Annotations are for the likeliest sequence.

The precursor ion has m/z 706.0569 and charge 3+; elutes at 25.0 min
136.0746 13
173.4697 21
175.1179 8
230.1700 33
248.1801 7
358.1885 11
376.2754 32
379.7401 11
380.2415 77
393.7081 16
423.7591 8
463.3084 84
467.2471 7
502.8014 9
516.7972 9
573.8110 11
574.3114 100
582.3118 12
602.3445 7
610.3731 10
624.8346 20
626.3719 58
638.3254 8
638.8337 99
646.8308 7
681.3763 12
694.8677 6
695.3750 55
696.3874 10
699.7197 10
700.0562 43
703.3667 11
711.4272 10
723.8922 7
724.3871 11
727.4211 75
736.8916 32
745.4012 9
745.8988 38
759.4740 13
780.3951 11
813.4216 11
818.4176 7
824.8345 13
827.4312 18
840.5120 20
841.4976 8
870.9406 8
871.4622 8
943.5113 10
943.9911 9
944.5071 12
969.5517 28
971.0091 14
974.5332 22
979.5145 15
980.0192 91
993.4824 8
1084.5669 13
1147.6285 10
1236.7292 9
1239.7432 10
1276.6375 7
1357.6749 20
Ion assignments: none
Proposed peptides: unknown

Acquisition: The sample derives from Chlamydomonas reinhardtii. Sample details: material: extracellular vesicles from culture medium. Proteolysis: trypsin. Mass spectrometer: Orbitrap Fusion. Fragmentation method: HCD.